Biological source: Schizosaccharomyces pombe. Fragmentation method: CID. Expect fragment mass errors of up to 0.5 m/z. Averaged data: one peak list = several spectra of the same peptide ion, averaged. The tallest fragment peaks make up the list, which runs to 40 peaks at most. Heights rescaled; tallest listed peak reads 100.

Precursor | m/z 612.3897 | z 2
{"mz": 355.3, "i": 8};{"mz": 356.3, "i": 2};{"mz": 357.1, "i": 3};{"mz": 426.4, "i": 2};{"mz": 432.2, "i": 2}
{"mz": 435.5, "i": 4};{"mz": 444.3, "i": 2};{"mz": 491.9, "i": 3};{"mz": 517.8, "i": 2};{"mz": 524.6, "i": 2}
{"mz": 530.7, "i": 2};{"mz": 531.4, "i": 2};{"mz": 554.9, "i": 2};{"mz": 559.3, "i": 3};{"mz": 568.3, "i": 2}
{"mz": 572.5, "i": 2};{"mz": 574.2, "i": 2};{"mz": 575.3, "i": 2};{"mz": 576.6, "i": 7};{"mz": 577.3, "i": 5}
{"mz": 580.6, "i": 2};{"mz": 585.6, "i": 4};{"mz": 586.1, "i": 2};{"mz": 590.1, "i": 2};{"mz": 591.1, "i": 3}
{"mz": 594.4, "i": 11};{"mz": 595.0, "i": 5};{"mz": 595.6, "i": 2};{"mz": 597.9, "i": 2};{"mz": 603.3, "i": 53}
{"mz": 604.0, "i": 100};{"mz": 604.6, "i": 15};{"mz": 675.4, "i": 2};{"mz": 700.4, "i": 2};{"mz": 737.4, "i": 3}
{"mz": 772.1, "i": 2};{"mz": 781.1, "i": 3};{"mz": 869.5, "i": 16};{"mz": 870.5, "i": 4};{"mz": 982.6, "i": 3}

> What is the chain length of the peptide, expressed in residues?
11 residues.

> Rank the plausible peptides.
QLLPTVKPISK
Chance of being right: 95%

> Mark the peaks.
b3 355.3, b3 13C 356.3, y4 444.3, y9(2+) 491.9, y5 572.5, p-H2O(2+) 603.3, y8 869.5, y8 13C 870.5, y9 982.6

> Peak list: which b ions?
b3.

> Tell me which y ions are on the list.
y4, y5, y8 and y9.

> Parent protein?
Putative protein disulfide-isomerase C1F5.02 (SPAC1F5.02, Q10057), residues 126 to 136.